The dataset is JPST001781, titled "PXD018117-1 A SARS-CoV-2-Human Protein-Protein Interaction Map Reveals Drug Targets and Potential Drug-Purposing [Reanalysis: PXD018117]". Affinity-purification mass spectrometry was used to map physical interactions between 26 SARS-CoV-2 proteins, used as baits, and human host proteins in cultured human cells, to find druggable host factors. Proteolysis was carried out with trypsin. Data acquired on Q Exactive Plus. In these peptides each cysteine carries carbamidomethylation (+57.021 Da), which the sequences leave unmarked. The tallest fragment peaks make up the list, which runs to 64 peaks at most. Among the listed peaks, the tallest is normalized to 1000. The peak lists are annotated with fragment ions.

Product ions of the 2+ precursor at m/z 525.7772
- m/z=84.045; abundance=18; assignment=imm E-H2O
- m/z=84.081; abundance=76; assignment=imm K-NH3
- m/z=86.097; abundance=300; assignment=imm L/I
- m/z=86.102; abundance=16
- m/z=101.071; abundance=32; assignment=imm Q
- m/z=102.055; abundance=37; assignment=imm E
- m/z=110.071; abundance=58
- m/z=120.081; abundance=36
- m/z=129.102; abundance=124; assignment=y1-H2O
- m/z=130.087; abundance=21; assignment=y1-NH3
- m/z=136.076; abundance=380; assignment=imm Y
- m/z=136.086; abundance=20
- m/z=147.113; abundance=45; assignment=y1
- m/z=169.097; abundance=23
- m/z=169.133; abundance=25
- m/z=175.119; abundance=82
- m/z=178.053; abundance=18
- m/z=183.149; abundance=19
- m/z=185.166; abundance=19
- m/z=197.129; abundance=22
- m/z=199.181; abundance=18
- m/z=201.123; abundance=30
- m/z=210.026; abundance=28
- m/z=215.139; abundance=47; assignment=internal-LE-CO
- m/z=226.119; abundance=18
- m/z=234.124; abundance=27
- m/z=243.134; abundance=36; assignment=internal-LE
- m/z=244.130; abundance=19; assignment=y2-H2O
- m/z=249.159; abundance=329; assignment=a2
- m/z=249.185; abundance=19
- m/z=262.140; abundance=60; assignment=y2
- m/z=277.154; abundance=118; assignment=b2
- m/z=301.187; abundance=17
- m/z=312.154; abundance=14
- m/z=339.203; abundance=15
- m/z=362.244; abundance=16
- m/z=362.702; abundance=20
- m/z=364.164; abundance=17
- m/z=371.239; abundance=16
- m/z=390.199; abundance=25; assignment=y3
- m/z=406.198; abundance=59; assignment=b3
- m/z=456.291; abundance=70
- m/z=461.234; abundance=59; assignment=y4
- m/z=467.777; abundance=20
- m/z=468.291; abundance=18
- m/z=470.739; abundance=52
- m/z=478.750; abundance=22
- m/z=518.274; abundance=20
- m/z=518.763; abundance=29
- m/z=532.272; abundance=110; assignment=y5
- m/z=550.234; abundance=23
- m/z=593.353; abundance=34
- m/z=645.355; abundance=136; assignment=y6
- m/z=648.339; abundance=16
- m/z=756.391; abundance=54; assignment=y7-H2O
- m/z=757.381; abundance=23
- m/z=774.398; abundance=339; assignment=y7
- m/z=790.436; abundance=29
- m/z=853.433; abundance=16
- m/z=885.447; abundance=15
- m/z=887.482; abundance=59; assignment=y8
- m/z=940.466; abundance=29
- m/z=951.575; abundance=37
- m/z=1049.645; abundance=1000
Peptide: YLELAAQDK
Confidence in the match: 99%
Alternatives: none
Modified residues: none
Monoisotopic mass: 1049.5393 Da
Mass error: +0.5 ppm
Backbone bonds with an ion: 8 of 8
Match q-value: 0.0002
Neutral mass: 1049.540 Da
Order not fixed by the main ion series: none